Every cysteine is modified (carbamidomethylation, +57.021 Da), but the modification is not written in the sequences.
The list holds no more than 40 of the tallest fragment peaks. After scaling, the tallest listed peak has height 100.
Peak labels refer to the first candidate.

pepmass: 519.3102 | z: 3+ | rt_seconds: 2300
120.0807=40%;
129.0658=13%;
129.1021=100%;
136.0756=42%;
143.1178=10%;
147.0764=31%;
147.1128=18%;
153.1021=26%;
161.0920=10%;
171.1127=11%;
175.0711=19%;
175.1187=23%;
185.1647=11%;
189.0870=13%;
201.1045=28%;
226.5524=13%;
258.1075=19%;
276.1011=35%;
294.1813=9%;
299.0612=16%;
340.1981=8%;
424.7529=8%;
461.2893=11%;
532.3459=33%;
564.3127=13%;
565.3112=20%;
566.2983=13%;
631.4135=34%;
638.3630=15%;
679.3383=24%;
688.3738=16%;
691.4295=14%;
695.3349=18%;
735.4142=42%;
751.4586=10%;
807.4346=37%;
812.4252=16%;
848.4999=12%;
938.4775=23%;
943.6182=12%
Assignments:
147.1128: y(1)+ +K
532.3459: y(5)+
631.4135: y(6)+ +V
691.4295: y(14)++
461.2893: y(14)+++
175.0711: b(2)+ +SS
812.4252: b(9)+
129.1021: y(1)-H2O+
147.0764: a(2)+
Proposed peptide: SSPNKVAGAIVGSLKK
Certainty: probable
Mass error: -0.4 ppm
Explained intensity: 32%
Backbone bonds with an ion: 5 of 15
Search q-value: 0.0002
Order not shown by the fragments: P3-A9, G12-K15

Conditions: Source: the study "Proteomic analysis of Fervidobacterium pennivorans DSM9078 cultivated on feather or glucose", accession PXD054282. Species of origin: Fervidobacterium pennivorans DSM 9078. Recorded for this sample: strain: DSM 9078; genome: CP003260. The sample was digested using trypsin. Instrument used: Orbitrap Exploris 480.